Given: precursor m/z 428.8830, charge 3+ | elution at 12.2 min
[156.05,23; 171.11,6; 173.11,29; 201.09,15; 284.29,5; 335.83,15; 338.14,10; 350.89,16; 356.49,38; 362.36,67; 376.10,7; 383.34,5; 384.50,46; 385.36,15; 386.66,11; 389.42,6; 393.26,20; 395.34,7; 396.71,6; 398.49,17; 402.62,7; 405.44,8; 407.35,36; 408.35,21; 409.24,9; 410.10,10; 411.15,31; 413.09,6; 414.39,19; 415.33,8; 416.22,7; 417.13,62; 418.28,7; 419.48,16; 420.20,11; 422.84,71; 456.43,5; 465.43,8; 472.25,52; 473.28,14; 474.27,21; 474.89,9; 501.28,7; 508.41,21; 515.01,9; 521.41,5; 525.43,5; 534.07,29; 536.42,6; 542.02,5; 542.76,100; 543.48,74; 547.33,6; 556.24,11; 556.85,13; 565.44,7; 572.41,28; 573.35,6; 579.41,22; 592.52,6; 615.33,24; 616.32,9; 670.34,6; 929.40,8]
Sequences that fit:
1. TVHYNPTSTKH, secure
Modified residues: none
Chemical formula: C56H85N17O18
Monoisotopic mass: 1283.6258 Da
Precursor error: +1.0 ppm
Cleavages seen: 7 of 10
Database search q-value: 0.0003
Termini: one end was not made by the enzyme
Stretches of unproven order: Y4-N5, P6-T7, S8-T9
Ion assignments: 156.05 -> y1+ | 173.11 -> a2+ | 201.09 -> b2+ | 284.29 -> y2+ | 335.83 -> y6++ | 338.14 -> b3+ | 362.36 -> y9+++ | 395.34 -> y10+++ | 407.35 -> b7++ | 422.84 -> prec-H2O+++ | 465.43 -> y8-H2O++ | 472.25 -> y4+ | 473.28 -> y4+ 13C | 474.27 -> y8++ | 542.76 -> y9++ | 556.24 -> b10-H2O++ or y5-NH3+ | 565.44 -> b10++ | 592.52 -> y10++ | 615.33 -> b5+ | 616.32 -> b5+ 13C | 670.34 -> y6+ | 929.40 -> y8-H2O+

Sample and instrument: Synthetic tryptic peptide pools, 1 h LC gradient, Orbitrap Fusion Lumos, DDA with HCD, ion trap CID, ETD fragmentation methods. Recorded for this sample: run type: standard; material: synthetic tryptic peptide pool. The method of fragmentation was CID. The fragment scans are low resolution (about ±0.5 m/z). These are synthetic peptides, not a digest.